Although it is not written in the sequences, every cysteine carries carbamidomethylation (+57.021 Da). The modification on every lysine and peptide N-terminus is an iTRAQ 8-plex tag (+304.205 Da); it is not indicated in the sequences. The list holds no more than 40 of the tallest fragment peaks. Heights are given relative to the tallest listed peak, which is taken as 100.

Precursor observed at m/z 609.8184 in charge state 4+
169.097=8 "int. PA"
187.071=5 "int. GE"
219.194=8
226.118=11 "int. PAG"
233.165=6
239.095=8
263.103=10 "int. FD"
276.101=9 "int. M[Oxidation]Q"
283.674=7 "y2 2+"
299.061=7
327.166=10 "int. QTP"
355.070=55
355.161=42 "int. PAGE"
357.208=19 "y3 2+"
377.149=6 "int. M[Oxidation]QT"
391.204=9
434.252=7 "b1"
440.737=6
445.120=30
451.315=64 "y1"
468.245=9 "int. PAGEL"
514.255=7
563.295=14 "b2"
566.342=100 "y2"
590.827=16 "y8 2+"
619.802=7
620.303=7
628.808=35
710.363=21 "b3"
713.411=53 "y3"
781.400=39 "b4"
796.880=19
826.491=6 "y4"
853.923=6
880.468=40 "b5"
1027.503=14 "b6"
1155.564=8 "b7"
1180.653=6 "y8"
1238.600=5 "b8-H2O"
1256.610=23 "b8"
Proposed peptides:
* EEFAVM[Oxidation]QTPAGELFDK, 99%
PTMs: oxidation on M6; Theoretical neutral mass: 2435.2504 Da

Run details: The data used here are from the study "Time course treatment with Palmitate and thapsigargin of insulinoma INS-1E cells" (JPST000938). Source organism: Rattus rattus. Experimental condition: material: INS-1E insulinoma cells; strain: INS-1E. Proteins were cut into peptides with trypsin. Data were collected with HCD fragmentation on LTQ Orbitrap Velos.